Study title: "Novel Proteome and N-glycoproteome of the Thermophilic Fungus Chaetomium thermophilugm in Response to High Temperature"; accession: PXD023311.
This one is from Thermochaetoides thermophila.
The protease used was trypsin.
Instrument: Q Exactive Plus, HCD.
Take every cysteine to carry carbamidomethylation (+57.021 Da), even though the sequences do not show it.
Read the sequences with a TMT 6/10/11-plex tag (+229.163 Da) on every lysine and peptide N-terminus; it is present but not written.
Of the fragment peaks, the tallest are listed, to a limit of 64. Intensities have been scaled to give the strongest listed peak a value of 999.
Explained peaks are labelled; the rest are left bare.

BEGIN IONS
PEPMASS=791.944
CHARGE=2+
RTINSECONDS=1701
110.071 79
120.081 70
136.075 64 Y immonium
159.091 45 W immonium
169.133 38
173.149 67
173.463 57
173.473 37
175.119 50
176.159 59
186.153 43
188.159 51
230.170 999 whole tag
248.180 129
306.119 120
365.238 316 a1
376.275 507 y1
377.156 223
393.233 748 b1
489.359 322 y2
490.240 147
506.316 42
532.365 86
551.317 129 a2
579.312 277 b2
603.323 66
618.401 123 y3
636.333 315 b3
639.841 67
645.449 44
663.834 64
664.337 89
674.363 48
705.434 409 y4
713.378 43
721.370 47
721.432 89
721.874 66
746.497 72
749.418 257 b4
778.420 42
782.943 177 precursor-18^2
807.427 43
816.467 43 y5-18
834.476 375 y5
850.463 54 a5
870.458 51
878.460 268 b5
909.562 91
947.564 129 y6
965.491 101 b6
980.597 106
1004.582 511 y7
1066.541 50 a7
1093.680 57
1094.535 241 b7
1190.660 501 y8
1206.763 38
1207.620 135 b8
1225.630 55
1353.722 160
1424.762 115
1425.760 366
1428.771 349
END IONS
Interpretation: YWGIESELK
How sure: near certain
Other possibilities: none
Calculated mass: 1581.8808 Da
Matched intensity: 67%
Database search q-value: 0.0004
From protein: CAP-Gly domain-containing protein (CTHT_0008380, G0S014)
Position in protein: 205-213
Organism: Chaetomium thermophilum
Precursor neutral mass: 1581.873 Da
Stretches of unproven order: none